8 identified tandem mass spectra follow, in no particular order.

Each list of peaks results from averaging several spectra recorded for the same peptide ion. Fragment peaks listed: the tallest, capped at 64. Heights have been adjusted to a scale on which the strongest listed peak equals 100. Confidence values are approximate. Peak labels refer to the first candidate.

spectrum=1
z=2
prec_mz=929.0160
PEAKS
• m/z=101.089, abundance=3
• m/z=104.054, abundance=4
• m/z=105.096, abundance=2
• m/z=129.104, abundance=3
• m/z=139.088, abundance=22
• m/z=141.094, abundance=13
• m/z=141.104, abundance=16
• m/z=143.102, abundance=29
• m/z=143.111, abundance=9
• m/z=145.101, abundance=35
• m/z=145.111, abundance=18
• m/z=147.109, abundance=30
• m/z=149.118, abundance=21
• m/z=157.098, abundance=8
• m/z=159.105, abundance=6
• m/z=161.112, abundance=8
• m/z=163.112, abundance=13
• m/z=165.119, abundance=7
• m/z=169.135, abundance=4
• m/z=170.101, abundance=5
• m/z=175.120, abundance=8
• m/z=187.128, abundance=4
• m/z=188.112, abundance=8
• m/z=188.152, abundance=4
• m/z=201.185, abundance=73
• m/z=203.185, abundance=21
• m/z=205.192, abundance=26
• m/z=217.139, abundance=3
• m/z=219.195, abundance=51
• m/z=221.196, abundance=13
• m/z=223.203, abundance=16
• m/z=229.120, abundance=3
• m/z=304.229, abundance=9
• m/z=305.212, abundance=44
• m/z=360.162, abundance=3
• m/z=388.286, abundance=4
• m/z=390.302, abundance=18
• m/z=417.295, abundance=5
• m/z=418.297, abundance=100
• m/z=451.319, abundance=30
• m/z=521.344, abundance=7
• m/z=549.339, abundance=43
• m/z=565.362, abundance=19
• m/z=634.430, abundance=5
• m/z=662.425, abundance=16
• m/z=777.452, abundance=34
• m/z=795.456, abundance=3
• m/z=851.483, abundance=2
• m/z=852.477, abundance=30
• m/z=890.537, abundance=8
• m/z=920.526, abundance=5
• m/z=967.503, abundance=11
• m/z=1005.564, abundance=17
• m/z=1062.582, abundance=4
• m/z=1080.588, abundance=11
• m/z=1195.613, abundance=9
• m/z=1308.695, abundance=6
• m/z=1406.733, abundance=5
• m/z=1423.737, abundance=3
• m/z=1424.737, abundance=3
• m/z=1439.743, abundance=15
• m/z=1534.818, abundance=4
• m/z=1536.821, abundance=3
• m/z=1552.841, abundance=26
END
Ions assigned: 104.054 (immonium M) | 229.120 (internal ID) | 305.212 (tag ion) | 360.162 (internal MID) | 390.302 (a1) | 418.297 (b1) | 451.319 (y1) | 521.344 (a2) | 549.339 (b2) | 565.362 (y2) | 634.430 (a3) | 662.425 (b3) | 777.452 (b4) | 795.456 (y4) | 852.477 (y5) | 890.537 (b5) | 967.503 (y6) | 1005.564 (b6) | 1062.582 (b7) | 1080.588 (y7) | 1195.613 (y8) | 1308.695 (y9) | 1406.733 (b10) | 1439.743 (y10)
Putative peptide: [iTRAQ8plex]-IMIDLDGTENK[iTRAQ8plex]
ID confidence: near certain
Other contenders: n/a

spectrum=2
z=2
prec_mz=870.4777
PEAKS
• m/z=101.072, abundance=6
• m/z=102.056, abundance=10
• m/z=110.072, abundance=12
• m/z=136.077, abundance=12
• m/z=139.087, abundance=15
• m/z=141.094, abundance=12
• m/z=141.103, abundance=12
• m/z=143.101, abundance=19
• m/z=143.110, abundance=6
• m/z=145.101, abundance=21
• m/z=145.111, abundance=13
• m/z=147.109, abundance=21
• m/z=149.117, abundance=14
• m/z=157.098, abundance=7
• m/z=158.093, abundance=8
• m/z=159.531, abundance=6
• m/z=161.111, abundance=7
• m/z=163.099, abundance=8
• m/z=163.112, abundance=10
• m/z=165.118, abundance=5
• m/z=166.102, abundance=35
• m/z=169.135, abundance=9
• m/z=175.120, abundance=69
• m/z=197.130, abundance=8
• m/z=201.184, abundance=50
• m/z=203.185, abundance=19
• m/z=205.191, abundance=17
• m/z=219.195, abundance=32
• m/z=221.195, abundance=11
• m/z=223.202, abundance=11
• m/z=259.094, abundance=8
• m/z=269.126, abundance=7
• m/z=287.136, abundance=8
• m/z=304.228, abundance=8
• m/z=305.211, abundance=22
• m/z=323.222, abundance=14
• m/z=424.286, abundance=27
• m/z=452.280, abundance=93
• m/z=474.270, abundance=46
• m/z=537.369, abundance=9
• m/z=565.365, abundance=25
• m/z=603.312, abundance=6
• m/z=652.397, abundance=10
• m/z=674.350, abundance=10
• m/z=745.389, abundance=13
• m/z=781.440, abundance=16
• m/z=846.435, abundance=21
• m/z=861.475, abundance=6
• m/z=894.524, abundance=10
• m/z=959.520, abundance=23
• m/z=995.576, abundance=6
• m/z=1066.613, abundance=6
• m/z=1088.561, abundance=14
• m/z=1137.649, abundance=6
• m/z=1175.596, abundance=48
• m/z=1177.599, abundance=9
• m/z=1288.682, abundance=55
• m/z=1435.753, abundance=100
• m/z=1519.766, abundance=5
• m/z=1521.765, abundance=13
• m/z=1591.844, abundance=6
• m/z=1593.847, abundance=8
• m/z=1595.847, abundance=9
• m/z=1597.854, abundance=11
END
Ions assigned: 102.056 (immonium E) | 158.093 (y1-17) | 175.120 (y1) | 287.136 (y2-17) | 305.211 (tag ion) | 424.286 (a1) | 452.280 (b1) | 474.270 (y4) | 537.369 (a2) | 565.365 (b2) | 603.312 (y5) | 652.397 (b3) | 674.350 (y6) | 745.389 (y7) | 781.440 (b4) | 846.435 (y8) | 861.475 (precursor-18^2+) | 894.524 (b5) | 959.520 (y9) | 995.576 (b6) | 1066.613 (b7) | 1088.561 (y10) | 1137.649 (b8) | 1175.596 (y11) | 1288.682 (y12)
Putative peptide: [iTRAQ8plex]-FLSELTAAEGLER
ID confidence: near certain
Other contenders: n/a

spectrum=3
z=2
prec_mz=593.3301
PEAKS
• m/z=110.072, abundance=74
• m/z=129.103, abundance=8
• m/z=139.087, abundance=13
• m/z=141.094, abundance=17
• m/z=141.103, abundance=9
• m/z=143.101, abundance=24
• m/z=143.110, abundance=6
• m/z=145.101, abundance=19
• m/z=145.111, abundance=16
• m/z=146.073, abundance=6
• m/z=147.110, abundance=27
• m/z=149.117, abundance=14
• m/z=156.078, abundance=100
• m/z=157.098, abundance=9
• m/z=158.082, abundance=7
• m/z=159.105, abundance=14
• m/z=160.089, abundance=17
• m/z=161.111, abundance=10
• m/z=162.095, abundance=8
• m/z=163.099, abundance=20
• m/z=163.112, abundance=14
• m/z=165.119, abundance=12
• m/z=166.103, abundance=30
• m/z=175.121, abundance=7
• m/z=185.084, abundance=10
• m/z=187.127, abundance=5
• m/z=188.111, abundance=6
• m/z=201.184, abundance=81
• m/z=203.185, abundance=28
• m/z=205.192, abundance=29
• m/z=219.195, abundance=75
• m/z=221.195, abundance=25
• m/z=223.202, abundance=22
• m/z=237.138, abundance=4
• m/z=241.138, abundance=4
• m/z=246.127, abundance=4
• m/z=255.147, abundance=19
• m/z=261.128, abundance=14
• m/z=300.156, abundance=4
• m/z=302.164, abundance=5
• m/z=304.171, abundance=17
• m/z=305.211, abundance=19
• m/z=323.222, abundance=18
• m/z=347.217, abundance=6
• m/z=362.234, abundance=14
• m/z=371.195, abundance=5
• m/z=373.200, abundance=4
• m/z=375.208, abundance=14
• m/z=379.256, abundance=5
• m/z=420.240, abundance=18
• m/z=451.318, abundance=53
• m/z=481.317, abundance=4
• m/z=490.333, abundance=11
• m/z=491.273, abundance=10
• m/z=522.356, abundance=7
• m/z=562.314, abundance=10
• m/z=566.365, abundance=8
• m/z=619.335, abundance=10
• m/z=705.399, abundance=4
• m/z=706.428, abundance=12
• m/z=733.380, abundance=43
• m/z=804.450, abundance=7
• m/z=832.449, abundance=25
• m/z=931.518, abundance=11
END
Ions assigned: 110.072 (immonium H) | 156.078 (y1) | 237.138 (y2-18) | 255.147 (y2) | 305.211 (tag ion) | 375.208 (y8-17^2+) | 420.240 (b1) | 491.273 (b2) | 562.314 (b3) | 619.335 (b4) | 733.380 (b5) | 804.450 (a6) | 832.449 (b6) | 931.518 (b7)
Putative peptide: [iTRAQ8plex]-DAAGNVVVH
ID confidence: near certain
Other contenders: n/a

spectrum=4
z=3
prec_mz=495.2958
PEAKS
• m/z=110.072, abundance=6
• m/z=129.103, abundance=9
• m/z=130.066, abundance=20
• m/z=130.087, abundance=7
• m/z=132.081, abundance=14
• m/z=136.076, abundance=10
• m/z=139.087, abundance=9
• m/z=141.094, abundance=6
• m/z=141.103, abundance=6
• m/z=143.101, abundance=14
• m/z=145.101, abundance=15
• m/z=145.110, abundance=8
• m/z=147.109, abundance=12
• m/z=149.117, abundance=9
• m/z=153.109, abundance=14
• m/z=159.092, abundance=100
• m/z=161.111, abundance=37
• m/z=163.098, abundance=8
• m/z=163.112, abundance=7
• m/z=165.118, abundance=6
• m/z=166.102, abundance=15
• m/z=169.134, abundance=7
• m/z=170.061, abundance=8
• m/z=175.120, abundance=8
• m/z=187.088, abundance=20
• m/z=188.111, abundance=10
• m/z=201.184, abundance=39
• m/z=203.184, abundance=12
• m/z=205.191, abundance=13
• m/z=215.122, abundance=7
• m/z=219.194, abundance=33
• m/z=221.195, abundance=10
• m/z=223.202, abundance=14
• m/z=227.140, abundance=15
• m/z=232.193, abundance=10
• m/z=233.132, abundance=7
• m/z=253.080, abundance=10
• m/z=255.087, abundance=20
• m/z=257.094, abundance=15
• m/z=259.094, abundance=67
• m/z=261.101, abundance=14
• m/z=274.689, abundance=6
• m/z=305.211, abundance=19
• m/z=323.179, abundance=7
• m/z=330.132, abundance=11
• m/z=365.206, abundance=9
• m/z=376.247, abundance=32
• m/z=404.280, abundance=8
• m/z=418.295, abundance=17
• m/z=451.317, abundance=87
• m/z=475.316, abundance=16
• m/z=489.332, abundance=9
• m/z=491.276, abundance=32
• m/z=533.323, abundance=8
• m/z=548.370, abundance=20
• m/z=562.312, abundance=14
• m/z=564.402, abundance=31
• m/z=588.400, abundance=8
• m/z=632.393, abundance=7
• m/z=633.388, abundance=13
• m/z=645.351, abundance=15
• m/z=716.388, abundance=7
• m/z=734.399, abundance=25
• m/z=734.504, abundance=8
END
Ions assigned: 159.092 (immonium W) | 305.211 (tag ion) | 376.247 (b1) | 451.317 (y1) | 491.276 (b2) | 562.312 (b3) | 564.402 (y2) | 645.351 (b4-18) | 716.388 (b5-18) | 734.399 (b5)
Putative peptide: [iTRAQ8plex]-AN[Deamidated]ATAWLK[iTRAQ8plex]
ID confidence: near certain
Other contenders: n/a

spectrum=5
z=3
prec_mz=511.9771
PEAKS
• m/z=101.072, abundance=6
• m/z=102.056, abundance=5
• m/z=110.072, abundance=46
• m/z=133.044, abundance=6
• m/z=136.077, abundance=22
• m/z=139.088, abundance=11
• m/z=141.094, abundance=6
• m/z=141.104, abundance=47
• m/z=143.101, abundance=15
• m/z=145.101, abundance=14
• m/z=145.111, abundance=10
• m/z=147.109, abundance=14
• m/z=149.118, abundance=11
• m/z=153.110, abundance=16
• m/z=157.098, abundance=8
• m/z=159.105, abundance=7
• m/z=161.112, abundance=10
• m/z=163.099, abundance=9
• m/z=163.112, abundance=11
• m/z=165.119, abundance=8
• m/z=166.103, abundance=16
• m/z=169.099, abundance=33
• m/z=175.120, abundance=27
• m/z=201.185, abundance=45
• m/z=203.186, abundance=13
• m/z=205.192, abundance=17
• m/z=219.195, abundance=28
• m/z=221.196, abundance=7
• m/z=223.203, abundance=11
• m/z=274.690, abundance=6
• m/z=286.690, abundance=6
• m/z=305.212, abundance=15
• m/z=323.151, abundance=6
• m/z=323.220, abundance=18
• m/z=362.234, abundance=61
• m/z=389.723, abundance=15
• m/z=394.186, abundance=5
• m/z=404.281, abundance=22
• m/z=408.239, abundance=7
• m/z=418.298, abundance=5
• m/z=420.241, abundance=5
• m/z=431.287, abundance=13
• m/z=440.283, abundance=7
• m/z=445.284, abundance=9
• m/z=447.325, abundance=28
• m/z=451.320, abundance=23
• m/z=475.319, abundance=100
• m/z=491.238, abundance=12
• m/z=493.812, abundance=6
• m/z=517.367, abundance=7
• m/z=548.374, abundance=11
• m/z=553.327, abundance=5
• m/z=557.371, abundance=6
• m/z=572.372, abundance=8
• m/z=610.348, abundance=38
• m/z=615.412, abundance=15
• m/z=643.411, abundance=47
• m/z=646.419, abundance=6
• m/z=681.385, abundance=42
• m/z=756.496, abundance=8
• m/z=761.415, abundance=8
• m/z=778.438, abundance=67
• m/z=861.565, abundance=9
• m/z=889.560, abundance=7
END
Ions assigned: 110.072 (immonium H) | 141.104 (internal PA-28) | 169.099 (internal PA) | 175.120 (y1) | 305.212 (tag ion) | 323.151 (internal GGAH) | 362.234 (b1) | 389.723 (y8^2+) | 408.239 (y3-17) | 447.325 (a2) | 475.319 (b2) | 491.238 (internal PAGGAH) | 553.327 (y5) | 572.372 (b3) | 610.348 (y6) | 615.412 (a4) | 643.411 (b4) | 681.385 (y7) | 756.496 (b5) | 761.415 (y8-17) | 778.438 (y8)
Putative peptide: [iTRAQ8plex]-GIPALPAGGAHIR
ID confidence: near certain
Other contenders: n/a

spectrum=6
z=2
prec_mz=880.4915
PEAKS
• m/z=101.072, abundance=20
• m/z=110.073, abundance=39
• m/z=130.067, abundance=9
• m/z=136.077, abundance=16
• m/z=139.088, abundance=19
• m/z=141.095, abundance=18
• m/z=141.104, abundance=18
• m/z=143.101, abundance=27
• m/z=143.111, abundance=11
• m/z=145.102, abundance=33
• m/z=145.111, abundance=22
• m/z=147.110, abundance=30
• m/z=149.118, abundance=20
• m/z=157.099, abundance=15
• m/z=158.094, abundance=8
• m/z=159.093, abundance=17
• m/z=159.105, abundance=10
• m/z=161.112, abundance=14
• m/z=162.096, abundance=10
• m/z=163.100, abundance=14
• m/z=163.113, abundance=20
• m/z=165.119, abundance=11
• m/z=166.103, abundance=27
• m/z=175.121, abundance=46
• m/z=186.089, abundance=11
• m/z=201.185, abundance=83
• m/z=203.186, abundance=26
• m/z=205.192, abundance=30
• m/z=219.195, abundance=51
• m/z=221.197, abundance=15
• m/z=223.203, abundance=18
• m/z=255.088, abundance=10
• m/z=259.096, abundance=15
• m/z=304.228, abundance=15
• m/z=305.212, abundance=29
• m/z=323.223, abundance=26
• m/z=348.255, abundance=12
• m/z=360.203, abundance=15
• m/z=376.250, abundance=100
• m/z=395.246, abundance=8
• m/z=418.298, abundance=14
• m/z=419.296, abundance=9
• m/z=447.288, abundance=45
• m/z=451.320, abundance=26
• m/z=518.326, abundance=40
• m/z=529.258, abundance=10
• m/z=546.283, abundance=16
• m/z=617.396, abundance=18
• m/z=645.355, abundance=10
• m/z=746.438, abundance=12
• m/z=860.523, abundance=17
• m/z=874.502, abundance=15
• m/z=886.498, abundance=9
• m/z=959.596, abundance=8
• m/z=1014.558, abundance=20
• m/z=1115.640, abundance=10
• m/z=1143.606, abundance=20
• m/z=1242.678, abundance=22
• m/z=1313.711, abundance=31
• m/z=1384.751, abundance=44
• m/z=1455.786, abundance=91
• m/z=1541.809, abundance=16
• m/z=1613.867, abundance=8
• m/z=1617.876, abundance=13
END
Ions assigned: 101.072 (immonium Q) | 158.094 (y1-17) | 159.093 (immonium W) | 175.121 (y1) | 305.212 (tag ion) | 348.255 (a1) | 360.203 (y3) | 376.250 (b1) | 419.296 (a2) | 447.288 (b2) | 518.326 (b3) | 529.258 (y4-17) | 546.283 (y4) | 617.396 (b4) | 645.355 (y5) | 746.438 (b5) | 874.502 (b6) | 886.498 (y7) | 1014.558 (y8) | 1115.640 (b8) | 1143.606 (y9) | 1242.678 (y10) | 1313.711 (y11) | 1384.751 (y12)
Putative peptide: [iTRAQ8plex]-AAAVEQLQVWGQR
ID confidence: near certain
Other contenders: n/a

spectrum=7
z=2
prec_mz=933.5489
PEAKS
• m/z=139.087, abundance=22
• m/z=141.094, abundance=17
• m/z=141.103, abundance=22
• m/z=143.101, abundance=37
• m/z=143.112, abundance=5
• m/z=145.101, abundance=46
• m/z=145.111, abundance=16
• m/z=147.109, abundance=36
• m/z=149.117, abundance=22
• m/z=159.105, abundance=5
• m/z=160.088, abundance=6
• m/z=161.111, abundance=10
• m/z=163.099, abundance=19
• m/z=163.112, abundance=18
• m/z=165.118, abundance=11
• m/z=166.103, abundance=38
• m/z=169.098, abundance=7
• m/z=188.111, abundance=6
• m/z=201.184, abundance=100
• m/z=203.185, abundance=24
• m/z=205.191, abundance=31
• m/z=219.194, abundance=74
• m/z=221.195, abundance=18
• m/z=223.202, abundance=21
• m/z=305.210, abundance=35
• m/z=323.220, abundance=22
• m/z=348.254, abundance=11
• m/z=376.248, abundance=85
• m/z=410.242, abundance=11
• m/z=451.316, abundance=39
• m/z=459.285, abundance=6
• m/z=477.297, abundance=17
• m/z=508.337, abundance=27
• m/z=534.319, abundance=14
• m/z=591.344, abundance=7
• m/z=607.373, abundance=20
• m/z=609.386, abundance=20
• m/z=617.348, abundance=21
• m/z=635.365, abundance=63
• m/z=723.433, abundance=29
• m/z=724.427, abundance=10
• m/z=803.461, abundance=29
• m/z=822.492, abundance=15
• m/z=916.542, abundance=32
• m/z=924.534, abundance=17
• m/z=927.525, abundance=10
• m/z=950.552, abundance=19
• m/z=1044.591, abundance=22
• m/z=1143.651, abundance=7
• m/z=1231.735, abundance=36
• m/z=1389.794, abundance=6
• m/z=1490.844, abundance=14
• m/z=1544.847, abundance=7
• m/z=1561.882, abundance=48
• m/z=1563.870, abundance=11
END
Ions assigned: 141.103 (internal PA-28) | 169.098 (internal PA) | 305.210 (tag ion) | 348.254 (a1) | 376.248 (b1) | 410.242 (internal PAIQ) | 451.316 (y1) | 459.285 (b2-18) | 477.297 (b2) | 508.337 (y2) | 534.319 (b3) | 607.373 (y9-18^2+) | 609.386 (y3) | 617.348 (b4-18) | 635.365 (b4) | 723.433 (y4) | 724.427 (y4 13C) | 803.461 (b6) | 822.492 (y5) | 916.542 (b7) | 924.534 (precursor-18^2+) | 950.552 (y6) | 1044.591 (b8) | 1143.651 (b9) | 1231.735 (y9) | 1389.794 (y11) | 1490.844 (y12)
Putative peptide: [iTRAQ8plex]-ATGTPAIQVNTGK[iTRAQ8plex]
ID confidence: near certain
Other contenders: n/a

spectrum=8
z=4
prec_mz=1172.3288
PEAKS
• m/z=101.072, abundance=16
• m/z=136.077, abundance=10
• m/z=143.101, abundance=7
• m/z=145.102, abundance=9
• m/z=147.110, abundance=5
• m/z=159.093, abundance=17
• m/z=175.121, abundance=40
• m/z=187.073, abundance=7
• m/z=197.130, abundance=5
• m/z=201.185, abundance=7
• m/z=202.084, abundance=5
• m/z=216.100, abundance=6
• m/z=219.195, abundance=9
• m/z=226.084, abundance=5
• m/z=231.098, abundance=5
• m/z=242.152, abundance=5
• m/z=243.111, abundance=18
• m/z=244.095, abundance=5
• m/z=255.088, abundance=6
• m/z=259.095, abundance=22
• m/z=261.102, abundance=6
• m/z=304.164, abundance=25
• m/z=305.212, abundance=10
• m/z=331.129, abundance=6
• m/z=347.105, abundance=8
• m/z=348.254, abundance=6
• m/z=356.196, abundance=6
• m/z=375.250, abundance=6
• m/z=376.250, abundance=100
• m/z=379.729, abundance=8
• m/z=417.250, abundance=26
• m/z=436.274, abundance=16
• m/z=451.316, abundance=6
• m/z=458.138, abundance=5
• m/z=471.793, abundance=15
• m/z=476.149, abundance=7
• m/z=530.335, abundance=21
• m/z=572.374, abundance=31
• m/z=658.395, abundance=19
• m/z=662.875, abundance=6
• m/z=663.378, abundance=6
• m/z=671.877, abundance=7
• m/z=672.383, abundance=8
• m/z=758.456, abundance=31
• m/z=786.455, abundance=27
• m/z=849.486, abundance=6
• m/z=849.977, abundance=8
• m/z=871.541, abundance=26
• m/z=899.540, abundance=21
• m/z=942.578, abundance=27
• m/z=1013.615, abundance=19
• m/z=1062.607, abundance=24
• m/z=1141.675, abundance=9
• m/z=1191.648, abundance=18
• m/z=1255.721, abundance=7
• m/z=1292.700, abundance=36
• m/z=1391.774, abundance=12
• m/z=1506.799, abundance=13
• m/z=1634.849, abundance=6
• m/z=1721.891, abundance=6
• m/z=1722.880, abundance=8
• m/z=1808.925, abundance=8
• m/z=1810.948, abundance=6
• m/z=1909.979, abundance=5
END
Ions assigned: 101.072 (immonium Q) | 136.077 (immonium Y) | 159.093 (immonium W) | 175.121 (y1) | 187.073 (internal GE) | 197.130 (internal PV) | 202.084 (internal NS) | 216.100 (internal SQ) | 231.098 (internal TE) | 242.152 (internal QL) | 243.111 (internal QN) | 244.095 (internal QD) | 259.095 (internal EE) | 304.164 (y2) | 305.212 (tag ion) | 331.129 (internal SQD) | 347.105 (internal C[Carbamidomethyl]GE) | 348.254 (a1) | 356.196 (internal LNQ) | 376.250 (b1) | 417.250 (y3) | 476.149 (internal C[Carbamidomethyl]GEE) | 530.335 (y4) | 572.374 (b3) | 658.395 (y5) | 758.456 (b4) | 786.455 (y6) | 871.541 (b5) | 899.540 (y7) | 942.578 (b6) | 1013.615 (b7) | 1062.607 (y8) | 1141.675 (b8) | 1191.648 (y9) | 1255.721 (b9) | 1292.700 (y10) | 1391.774 (y11) | 1506.799 (y12) | 1634.849 (y13) | 1721.891 (y14) | 1722.880 (y14 13C) | 1808.925 (y15) | 1909.979 (y16)
Putative peptide: [iTRAQ8plex]-APVWLAAQNSLNQLSEQC[Carbamidomethyl]GEEFTSSQDVTEYLQQLLER
ID confidence: near certain
Other contenders: n/a

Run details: Derived from Escherichia coli. Frag. method: HCD.